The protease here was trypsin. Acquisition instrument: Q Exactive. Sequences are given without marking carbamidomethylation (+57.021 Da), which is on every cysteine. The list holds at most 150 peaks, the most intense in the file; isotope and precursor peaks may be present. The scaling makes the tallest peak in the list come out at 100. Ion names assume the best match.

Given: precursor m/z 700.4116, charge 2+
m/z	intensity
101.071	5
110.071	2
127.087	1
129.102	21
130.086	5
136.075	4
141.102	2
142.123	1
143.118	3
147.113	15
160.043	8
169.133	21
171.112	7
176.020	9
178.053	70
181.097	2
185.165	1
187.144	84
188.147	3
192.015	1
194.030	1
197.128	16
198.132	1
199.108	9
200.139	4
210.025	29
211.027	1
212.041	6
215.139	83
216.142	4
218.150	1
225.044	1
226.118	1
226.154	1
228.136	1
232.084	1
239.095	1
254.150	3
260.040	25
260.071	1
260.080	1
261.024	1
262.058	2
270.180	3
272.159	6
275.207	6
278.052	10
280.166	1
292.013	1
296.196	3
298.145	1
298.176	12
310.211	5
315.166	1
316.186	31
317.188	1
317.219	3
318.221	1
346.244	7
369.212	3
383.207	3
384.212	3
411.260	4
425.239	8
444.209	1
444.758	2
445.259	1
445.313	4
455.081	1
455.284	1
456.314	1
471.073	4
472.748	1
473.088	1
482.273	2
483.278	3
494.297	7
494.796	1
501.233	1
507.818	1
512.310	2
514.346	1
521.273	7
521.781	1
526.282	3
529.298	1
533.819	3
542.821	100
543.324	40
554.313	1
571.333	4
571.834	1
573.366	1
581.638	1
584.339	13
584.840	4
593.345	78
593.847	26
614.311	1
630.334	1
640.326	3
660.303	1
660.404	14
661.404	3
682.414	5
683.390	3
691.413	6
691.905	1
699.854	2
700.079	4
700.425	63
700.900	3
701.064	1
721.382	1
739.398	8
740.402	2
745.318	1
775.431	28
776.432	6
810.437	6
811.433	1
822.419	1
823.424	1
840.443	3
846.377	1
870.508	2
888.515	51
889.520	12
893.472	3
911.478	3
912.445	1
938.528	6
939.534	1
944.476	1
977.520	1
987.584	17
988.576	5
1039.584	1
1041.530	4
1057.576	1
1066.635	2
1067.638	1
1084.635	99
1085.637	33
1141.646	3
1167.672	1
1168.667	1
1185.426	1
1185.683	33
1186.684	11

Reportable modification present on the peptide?
None.

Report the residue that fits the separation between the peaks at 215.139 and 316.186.
Taking the difference yields 101.047, in agreement with threonine (T), residue mass 101.048.

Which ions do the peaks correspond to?
147.113 = y1, 275.207 = y2, 346.244 = y3, 445.313 = y4, 573.366 = y5, 660.404 = y6, 775.431 = y7, 888.515 = y8, 444.758 = y8 2+, 987.584 = y9, 494.297 = y9 2+, 1084.635 = y10, 542.821 = y10 2+, 1185.683 = y11, 593.345 = y11 2+, 215.139 = b2, 316.186 = b3, 512.310 = b5, 129.102 = y1-H2O, 130.086 = y1-NH3, 870.508 = y8-H2O, 1066.635 = y10-H2O, 533.819 = y10-H2O 2+, 1167.672 = y11-H2O, 584.339 = y11-H2O 2+, 197.128 = b2-H2O, 298.176 = b3-H2O, 187.144 = a2, 143.118 = internal VA-CO, 171.112 = internal VA, 181.097 = internal TP-H2O, 199.108 = internal TP, 200.139 = internal AK, 228.136 = internal QV, 310.211 = internal PVL, 315.166 = internal SQV, 411.260 = internal ITPV, 425.239 = internal PVLD, 444.209 = internal LDSQ, 640.326 = internal PVLDSQ, 101.071 = imm(Q), 188.147 = a2 isotope, 198.132 = b2-H2O isotope, 216.142 = b2 isotope, 317.188 = b3 isotope, 445.259 = y8 2+ isotope, 494.796 = y9 2+ isotope, 543.324 = y10 2+ isotope, 584.840 = y11-H2O 2+ isotope, 593.847 = y11 2+ isotope, 661.404 = y6 isotope, 776.432 = y7 isotope, 889.520 = y8 isotope, 1067.638 = y10-H2O isotope, 1085.637 = y10 isotope, 1168.667 = y11-H2O isotope, 1186.684 = y11 isotope

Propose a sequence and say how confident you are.
TITPVLDSQVAKK
Assignment confidence: 0.99

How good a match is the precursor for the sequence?
The calculated m/z comes out at 700.4114, for an error of +0.3 ppm.

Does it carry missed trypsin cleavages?
1, namely after K12.

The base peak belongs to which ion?
m/z 542.821 represents y10 2+, namely the last 10 residues (PVLDSQVAKK), charge 2+.